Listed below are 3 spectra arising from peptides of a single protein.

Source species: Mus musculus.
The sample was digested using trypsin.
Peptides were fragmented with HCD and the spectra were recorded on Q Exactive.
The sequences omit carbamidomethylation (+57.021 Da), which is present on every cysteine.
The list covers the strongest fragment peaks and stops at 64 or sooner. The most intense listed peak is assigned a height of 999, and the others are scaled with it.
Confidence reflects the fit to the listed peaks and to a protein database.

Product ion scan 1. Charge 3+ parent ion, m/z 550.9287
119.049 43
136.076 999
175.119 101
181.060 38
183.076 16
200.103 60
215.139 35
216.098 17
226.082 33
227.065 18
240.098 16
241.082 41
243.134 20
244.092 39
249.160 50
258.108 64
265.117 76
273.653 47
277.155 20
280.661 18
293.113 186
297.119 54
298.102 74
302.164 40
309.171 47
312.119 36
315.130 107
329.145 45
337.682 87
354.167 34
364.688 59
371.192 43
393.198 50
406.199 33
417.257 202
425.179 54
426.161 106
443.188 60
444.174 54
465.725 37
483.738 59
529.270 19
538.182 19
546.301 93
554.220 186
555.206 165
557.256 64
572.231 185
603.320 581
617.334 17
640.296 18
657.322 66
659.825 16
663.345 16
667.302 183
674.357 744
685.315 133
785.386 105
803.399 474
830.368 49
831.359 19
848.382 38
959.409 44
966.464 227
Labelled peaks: Imm-Y = 136.076, y1 = 175.119, internal AQ = 200.103, internal EL-CO = 215.139, a2 = 216.098, b2-H2O = 226.082, b2-NH3 = 227.065, internal QE-H2O = 240.098, internal EL = 243.134, b2 = 244.092, internal LY-CO = 249.160, internal QE = 258.108, internal YE-CO = 265.117, y3(2+) = 273.653, internal LY = 277.155, internal YE = 293.113, b3-H2O = 297.119, b3-NH3 = 298.102, y4(2+) = 302.164, b3 = 315.130, internal AQE = 329.145, y5(2+) = 337.682, internal QEL = 371.192, y6-H2O(2+) = 393.198, internal ELY = 406.199, y2 = 417.257, b4-H2O = 425.179, b4-NH3 = 426.161, b4 = 443.188, internal DAQE = 444.174, y7(2+) = 483.738, y3-NH3 = 529.270, y3 = 546.301, b5-H2O = 554.220, b5-NH3 = 555.206, b5 = 572.231, y4 = 603.320, a6 = 657.322, y10-H2O(2+) = 659.825, b6-H2O = 667.302, y5 = 674.357, b6 = 685.315, y6-H2O = 785.386, y6 = 803.399, b7-H2O = 830.368, b7-NH3 = 831.359, b7 = 848.382, b8-H2O = 959.409, y7 = 966.464
Putative peptide: QDAQELYEAGEK[+114.0429]R
Assignment confidence: 99%

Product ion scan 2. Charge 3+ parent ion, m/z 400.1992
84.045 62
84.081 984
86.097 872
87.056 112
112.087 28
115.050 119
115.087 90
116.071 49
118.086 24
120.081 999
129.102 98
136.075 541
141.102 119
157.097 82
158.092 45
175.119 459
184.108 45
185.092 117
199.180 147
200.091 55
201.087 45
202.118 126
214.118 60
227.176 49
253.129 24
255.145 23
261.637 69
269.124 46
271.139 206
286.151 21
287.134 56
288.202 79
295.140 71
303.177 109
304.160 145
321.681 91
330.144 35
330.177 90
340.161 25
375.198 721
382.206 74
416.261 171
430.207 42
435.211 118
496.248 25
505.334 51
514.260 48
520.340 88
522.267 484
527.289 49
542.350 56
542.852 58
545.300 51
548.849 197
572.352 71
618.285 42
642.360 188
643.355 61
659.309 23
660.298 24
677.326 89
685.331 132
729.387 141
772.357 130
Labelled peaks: Imm-E-H2O = 84.045, Imm-R-NH3 = 112.087, Imm-F = 120.081, Imm-Y = 136.075, internal PS-CO = 157.097, y1-NH3 = 158.092, y1 = 175.119, internal PS = 185.092, internal AE = 201.087, b3(2+) = 214.118, y4(2+) = 261.637, y2-H2O = 286.151, y2-NH3 = 287.134, y2 = 304.160, b2 = 330.177, y3 = 375.198, y7(2+) = 435.211, b4-H2O = 496.248, b4 = 514.260, y4 = 522.267, b5-H2O = 659.309, b5-NH3 = 660.298, b5 = 677.326, y5 = 685.331, y6 = 772.357
Putative peptide: SK[+114.0429]PSYFAER
Assignment confidence: 99%

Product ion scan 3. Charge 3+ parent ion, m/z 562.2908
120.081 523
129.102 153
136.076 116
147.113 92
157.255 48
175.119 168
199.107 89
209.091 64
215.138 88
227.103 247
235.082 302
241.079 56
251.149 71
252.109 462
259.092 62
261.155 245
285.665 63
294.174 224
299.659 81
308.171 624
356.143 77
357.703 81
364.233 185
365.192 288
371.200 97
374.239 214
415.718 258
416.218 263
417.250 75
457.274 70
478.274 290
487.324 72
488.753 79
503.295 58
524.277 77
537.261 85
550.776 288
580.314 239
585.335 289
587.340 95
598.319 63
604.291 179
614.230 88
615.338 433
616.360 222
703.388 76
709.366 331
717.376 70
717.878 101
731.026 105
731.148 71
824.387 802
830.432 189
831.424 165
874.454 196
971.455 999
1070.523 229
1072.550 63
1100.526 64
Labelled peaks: Imm-F = 120.081, Imm-Y = 136.076, y1 = 175.119, b2-NH3 = 235.082, internal HL = 251.149, b2 = 252.109, b5-NH3(2+) = 299.659, b5(2+) = 308.171, b6(2+) = 357.703, internal HLL = 364.233, b3 = 365.192, y2 = 417.250, b4 = 478.274, b8(2+) = 488.753, y11(3+) = 524.277, y3 = 580.314, a5 = 587.340, b5-NH3 = 598.319, y8(2+) = 604.291, b5 = 615.338, y4 = 709.366, y10(2+) = 717.376, y10(2+) 13C = 717.878, y5 = 824.387, y6 = 971.455, y7 = 1070.523
Putative peptide: NHLLHVFDEYK[+114.0429]R
Assignment confidence: 99%

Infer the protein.
Annexin A4 (Anxa4, P97429).

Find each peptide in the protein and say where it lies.
QDAQELYEAGEKR (173-185), NHLLHVFDEYKR (203-214), SKPSYFAER (245-253).

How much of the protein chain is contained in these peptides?
34 of the 319 residues, or 11%.